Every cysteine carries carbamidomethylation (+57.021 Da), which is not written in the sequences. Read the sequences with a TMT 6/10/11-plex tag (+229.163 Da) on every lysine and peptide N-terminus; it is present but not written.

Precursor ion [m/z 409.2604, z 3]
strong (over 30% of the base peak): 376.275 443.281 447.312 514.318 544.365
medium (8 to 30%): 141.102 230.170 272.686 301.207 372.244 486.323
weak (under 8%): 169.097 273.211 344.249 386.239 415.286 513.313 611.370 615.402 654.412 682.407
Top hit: AAAAPAPAK
Posterior probability: 0.99
Modifications: only the fixed ones
Chemical formula: C50[13C]8H98N12[15N]2O14
Monoisotopic mass: 1224.7596 Da
Precursor mass error: -0.2 ppm
Explained intensity: 99%
Bonds covered: 8 of 8
From protein: Large ribosomal subunit protein eL22 (RpL22, P50887)
Organism: Drosophila melanogaster
Precursor neutral mass: 1224.759 Da
Annotated peaks:
- 141.102: internal-AP-CO
- 169.097: internal-AP
- 230.170: tag ion
- 272.686: y3++
- 273.211: a1
- 301.207: b1
- 344.249: a2
- 372.244: b2
- 376.275: y1
- 415.286: a3
- 443.281: b3
- 447.312: y2
- 486.323: a4
- 514.318: b4
- 544.365: y3
- 611.370: b5
- 615.402: y4
- 654.412: a6
- 682.407: b6

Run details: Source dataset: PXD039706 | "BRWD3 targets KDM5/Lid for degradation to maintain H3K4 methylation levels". Sample organism: Drosophila melanogaster. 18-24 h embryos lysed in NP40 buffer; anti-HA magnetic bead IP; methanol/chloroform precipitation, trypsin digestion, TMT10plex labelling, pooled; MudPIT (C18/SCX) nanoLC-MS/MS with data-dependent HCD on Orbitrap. Digestion of the proteins employed trypsin. Note that the data were acquired on Orbitrap Fusion with HCD fragmentation.